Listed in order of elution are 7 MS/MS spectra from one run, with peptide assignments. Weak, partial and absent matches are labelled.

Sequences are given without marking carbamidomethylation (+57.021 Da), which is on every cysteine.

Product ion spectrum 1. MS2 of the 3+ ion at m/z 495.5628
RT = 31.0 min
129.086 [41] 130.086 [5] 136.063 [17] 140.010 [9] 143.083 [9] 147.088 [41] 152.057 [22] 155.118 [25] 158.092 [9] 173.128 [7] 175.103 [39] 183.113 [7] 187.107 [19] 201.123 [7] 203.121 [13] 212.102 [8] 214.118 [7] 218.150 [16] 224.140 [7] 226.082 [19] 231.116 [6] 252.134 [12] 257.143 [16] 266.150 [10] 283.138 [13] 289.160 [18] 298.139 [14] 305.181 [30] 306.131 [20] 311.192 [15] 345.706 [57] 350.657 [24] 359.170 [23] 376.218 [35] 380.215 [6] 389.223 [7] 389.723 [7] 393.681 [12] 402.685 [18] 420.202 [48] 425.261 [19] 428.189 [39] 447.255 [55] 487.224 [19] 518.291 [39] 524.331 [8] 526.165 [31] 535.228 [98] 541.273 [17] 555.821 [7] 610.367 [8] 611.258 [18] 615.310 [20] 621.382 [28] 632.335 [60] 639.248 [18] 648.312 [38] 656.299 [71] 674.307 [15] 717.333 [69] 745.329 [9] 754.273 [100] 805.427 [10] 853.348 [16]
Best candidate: S(+79.97)RSDIDVNAAASAK (55%); else SRS(+79.97)DIDVNAAASAK (45%)
Same sequence; the site is what is uncertain.
Observed mass: 1483.667 Da
Fragment annotation for the first candidate:
130.086 y1-NH3
140.010 a1
201.123 y2-NH3
214.118 int. AAA
218.150 y2
305.181 y3
376.218 y4
428.189 b4-H3PO4
447.255 y5
518.291 y6
526.165 b4
541.273 b5-H3PO4
615.310 y7-NH3
632.335 y7
639.248 b5
656.299 b6-H3PO4
754.273 b6
853.348 b7

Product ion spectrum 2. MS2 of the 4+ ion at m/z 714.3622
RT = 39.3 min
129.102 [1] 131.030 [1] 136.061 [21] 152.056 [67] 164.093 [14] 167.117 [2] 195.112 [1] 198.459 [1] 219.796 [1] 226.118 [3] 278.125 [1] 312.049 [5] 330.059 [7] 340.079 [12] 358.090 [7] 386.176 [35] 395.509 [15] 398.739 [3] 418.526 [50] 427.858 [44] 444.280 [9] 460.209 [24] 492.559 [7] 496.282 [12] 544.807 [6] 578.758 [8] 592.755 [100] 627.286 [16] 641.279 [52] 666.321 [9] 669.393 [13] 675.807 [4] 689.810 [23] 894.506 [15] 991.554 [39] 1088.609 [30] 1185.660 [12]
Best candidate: VISHDRDS(+79.97)PPPPPPPPPPPQPQPSLK (75%); else VIS(+79.97)HDRDSPPPPPPPPPPPQPQPSLK (15%)
Same sequence; the site is what is uncertain.
Observed mass: 2853.420 Da
Fragment annotation for the first candidate:
129.102 y1-H2O
167.117 int. PP-CO
195.112 int. PP
226.118 int. PQ
395.509 b10^3
427.858 b11^3
444.280 y4
460.209 b12^3
492.559 b13^3
496.282 y9^2
544.807 y10^2
592.755 b10^2
641.279 b11^2
669.393 y6
689.810 b12^2
894.506 y8
991.554 y9
1088.609 y10
1185.660 y11

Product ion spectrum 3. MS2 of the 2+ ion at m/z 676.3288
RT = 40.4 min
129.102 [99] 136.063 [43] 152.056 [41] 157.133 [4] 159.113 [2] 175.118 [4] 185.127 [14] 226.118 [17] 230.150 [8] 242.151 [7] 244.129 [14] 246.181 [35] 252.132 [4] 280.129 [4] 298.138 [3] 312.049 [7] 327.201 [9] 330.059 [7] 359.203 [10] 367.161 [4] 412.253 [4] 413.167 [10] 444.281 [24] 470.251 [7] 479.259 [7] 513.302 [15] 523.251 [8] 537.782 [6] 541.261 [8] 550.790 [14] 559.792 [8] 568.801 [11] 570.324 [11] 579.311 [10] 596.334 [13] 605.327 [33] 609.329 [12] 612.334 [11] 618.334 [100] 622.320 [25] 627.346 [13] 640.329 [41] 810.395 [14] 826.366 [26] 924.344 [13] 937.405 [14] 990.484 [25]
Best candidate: (-17.03)-QSVDKVTS(+79.97)PTKV (95%)
Calculated monoisotopic mass: 1350.6432 Da; Bonds covered: 6 of 11; Observed mass: 1350.643 Da
Fragment annotation:
246.181 y2
280.129 b3-H2O
298.138 b3
327.201 int. PTK
413.167 b4
444.281 y4
470.251 y8^2
513.302 y5-H3PO4
523.251 b5-H2O
541.261 b5
568.801 b11-H3PO4^2
612.334 a6
622.320 b6-H2O
640.329 b6
810.395 b8-H3PO4

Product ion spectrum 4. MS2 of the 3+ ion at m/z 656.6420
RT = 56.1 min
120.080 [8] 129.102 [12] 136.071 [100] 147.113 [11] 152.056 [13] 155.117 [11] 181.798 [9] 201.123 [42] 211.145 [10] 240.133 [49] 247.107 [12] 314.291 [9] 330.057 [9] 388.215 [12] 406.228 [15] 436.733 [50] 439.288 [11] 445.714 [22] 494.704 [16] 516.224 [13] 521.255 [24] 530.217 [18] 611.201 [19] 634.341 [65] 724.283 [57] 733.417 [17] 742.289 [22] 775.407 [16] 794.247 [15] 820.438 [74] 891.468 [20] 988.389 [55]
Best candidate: RSS(+79.97)MSLYTAASVIDTASK (45%); else RS(+79.97)SMSLYTAASVIDTASK (40%)
Same sequence; the site is what is uncertain.
Observed mass: 1966.904 Da
Fragment annotation for the first candidate:
129.102 y1-H2O
147.113 y1
201.123 int. SL
388.215 y4-H2O
406.228 y4
494.704 b8-H2O^2
521.255 y5
530.217 b9-H2O^2
611.201 b5-H2O
634.341 y6
724.283 b6-H2O
733.417 y7
742.289 b6
820.438 y8
891.468 y9
988.389 b8-H2O

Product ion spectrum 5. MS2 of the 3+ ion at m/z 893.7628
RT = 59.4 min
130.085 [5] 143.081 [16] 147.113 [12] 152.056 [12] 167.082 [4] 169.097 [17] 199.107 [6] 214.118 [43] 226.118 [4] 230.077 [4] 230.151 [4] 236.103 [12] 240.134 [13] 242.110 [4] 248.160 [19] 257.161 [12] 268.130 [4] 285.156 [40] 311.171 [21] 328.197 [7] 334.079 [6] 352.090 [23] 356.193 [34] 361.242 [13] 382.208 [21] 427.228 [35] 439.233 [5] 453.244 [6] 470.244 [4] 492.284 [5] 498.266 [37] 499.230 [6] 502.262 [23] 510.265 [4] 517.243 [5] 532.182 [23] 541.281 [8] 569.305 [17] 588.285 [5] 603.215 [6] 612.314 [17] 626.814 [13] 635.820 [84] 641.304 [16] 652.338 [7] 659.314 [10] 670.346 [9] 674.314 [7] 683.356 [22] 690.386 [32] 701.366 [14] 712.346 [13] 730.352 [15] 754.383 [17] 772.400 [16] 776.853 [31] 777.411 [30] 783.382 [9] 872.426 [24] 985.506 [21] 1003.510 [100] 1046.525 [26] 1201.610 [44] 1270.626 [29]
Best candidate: AAAAAAAATMALAAPSS(+79.97)PTPESPTMLTK (90%); else AAAAAAAATMALAAPS(+79.97)SPTPESPTMLTK (5%)
Same sequence; the site is what is uncertain.
Calculated monoisotopic mass: 2678.2697 Da; Bonds covered: 19 of 27; Observed mass: 2678.267 Da
Fragment annotation for the first candidate:
130.085 y1-NH3
143.081 b2
147.113 y1
169.097 int. AP
199.107 int. PT
214.118 b3
230.151 y2-H2O
240.134 int. AAP
248.160 y2
257.161 a4
285.156 b4
328.197 a5
334.079 int. PSS(+79.97)-H2O
352.090 int. PSS(+79.97)
356.193 b5
361.242 y3
427.228 b6
492.284 y4
498.266 b7
502.262 y9^2
569.305 b8
635.820 y12-H3PO4^2
652.338 b9-H2O
670.346 b9
690.386 y6
776.853 y14^2
777.411 y7
783.382 b10-H2O
872.426 b11
985.506 b12
1003.510 y9
1201.610 y11
1270.626 y12-H3PO4

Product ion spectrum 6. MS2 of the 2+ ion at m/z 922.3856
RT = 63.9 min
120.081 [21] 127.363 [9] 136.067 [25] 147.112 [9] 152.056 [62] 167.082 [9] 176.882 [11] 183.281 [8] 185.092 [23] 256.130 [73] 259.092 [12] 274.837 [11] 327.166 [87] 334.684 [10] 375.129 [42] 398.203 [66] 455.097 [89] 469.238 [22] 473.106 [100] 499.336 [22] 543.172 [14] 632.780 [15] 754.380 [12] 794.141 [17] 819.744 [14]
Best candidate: (+42.01)-AAAAAAAAEQQS(+79.97)S(+79.97)NGPVK (90%)
Calculated monoisotopic mass: 1842.7550 Da; Bonds covered: 6 of 17; Observed mass: 1842.757 Da
Fragment annotation:
147.112 y1
167.082 b2-H2O
185.092 b2
256.130 b3
327.166 b4
398.203 b5
469.238 b6

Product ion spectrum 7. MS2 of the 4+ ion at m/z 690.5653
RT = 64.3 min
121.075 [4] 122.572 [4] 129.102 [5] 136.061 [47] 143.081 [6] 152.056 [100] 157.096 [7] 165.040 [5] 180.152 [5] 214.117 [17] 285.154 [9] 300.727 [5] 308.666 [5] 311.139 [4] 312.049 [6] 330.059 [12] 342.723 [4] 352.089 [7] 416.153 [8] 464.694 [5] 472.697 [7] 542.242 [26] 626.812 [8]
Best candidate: AAAAAAAATMALAAPSS(+79.97)PTPES(+79.97)PTMLTK (20%); else AAAAAAAATMALAAPSSPT(+79.97)PES(+79.97)PTMLTK (5%); else AAAAAAAATMALAAPSS(+79.97)PTPESPTMLT(+79.97)K (5%); else AAAAAAAATMALAAPS(+79.97)SPTPES(+79.97)PTMLTK (5%)
Same sequence; the site is what is uncertain.
Observed mass: 2758.232 Da
Fragment annotation for the first candidate:
129.102 y1-H2O
143.081 b2
214.117 b3
285.154 b4
542.242 y9^2

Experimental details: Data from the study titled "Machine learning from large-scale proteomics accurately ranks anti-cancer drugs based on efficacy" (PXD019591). In terms of species, the sample is from Homo sapiens. Proteomic and phosphoproteomic profiling of a panel of AML, esophageal and hepatocellular carcinoma cell lines, each grown in three independent cultures, to train a machine learning model that ranks anti-cancer drugs by efficacy. Runs are basal profiles without drug treatment. Urea lysis, trypsin digestion, Oasis HLB desalting, TiO2 phosphopeptide enrichment; LC-MS/MS on Dionex UltiMate 3000 with Q Exactive Plus, 60 min gradient, data-dependent HCD acquisition. Recorded for this sample: material: cancer cell line. enzyme=trypsin. The measurements were made on Q Exactive Plus.